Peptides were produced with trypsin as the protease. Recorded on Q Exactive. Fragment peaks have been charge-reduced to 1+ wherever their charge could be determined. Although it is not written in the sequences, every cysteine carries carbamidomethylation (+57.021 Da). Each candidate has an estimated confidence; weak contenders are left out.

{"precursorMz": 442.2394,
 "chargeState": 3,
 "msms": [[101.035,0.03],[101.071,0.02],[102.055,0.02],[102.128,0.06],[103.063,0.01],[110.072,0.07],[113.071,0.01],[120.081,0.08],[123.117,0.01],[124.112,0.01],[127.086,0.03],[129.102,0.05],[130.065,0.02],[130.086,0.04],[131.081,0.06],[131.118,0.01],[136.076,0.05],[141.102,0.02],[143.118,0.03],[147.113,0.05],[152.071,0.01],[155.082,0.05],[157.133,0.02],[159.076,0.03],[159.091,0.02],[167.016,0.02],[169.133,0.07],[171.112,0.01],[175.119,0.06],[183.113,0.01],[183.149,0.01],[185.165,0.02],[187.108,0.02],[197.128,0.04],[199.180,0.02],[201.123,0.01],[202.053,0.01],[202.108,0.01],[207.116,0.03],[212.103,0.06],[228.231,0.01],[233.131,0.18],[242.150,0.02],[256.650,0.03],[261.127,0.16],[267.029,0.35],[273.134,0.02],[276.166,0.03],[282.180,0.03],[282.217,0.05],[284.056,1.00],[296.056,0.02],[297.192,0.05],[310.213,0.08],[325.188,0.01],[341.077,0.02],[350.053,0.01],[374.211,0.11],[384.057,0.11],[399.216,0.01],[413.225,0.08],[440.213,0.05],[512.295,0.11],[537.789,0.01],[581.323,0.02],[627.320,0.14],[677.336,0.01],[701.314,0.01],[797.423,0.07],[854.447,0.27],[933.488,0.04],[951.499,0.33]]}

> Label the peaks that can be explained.
y1	175.12
y2	276.17
y3	413.23
y3²⁺	207.12
y4	512.30
y4²⁺	256.65
y5	627.32
y7	797.42
y7²⁺	399.22
y8	854.45
y9	951.50
b2	261.13
b3	374.21
y9-H2O	933.49
b2-CH4SO	197.13
b3-CH4SO	310.21
a2	233.13
int PGG	212.10
int IPGG	325.19
int PGGID	440.21
H immonium	110.07

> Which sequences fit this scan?
M[+15.9949]LIPGGIDVHTR
How sure: firm

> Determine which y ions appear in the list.
y1, y2, y3, y4, y5, y7, y8 and y9.

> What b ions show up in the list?
b2 and b3.